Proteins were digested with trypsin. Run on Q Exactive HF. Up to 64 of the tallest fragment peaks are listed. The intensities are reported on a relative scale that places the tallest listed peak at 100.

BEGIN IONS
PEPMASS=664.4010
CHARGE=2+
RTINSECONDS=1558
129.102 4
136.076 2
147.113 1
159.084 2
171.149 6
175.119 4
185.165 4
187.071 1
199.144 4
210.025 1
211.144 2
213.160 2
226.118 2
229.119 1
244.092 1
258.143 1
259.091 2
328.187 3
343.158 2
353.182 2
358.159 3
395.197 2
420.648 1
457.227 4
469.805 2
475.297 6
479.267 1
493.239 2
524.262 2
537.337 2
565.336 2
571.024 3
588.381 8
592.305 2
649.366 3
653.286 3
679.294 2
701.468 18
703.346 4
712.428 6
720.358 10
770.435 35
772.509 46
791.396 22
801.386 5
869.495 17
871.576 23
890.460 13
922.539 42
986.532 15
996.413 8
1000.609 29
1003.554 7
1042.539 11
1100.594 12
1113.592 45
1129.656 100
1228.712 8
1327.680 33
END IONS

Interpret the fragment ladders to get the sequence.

The neutral mass is 1326.787 Da for the 2+ precursor at m/z 664.4010.

y ladder (C-terminus first), start = water + proton (19.018):
y1 175.119: +156.101 = R
y(n) 475.297: +300.178 = a gap, left open
y(n) 588.381: +113.084 = L/I
y(n) 701.468: +113.087 = L/I
y(n) 772.509: +71.041 = A
y(n) 871.576: +99.067 = V
y(n) 1000.609: +129.033 = E
y(n) 1129.656: +129.047 = E
y(n) 1228.712: +99.056 = V
From the last y ion to the intact peptide (MH+): 99.08 = V

The b ladder begins at 1.007 (a proton) and is read from the N-terminus:
b2 199.144: +198.137 = possibly V + V
b3 328.187: +129.043 = E
b4 457.227: +129.040 = E

The steps fix VVEEVALL<300.178>R, where a mass stands for residues that they leave open. Mass does not tell L from I, so L stands for either.

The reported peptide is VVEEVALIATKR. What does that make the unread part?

The gap of 300.178 is ATK, calculated 300.180.
Its calculated mass is 1326.787 Da, and the precursor gives 1326.787.

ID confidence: 99%
Fragment annotation: 171.149 is a2; 175.119 is y1; 199.144 is b2; 229.119 is internal-VE; 259.091 is internal-EE; 328.187 is b3; 358.159 is internal-VEE; 457.227 is b4; 475.297 is y4; 565.336 is y10 2+; 588.381 is y5; 701.468 is y6; 772.509 is y7; 871.576 is y8; 1000.609 is y9; 1129.656 is y10; 1228.712 is y11